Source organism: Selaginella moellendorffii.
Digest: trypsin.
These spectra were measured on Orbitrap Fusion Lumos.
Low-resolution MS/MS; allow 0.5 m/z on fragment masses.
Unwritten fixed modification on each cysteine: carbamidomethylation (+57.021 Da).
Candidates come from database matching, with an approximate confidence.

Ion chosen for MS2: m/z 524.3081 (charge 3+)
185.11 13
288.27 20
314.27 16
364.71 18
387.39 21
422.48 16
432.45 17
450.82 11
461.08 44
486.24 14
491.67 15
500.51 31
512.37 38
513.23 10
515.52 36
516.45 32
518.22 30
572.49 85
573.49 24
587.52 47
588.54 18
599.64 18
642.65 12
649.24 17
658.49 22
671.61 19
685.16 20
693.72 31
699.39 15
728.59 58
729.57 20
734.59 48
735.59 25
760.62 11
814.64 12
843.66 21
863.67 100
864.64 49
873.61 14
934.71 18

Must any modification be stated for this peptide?
None to report.

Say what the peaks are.
- 572.49: y5
- 728.59: y7
- 515.52: y4
- 500.51: b10 2+
- 693.72: y13 2+
- 573.49: y5 iso1
- 843.66: b8
- 387.39: y3
- 288.27: y2
- 729.57: y7 iso1
- 671.61: y6
- 422.48: b8 2+
- 491.67: b10-H2O 2+
- 699.39: b14 2+
- 642.65: b13 2+
- 450.82: b9 2+

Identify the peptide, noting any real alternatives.
GKPLSFNVGVGQVIR
Confidence in the match: secure, 99%

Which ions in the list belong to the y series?
y2, y3, y4, y5, y6, y7 and y13.

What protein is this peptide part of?
peptidylprolyl isomerase (SELMODRAFT_125292, D8SUQ0), residues 88 to 102; number of other genes with the same peptide: 1.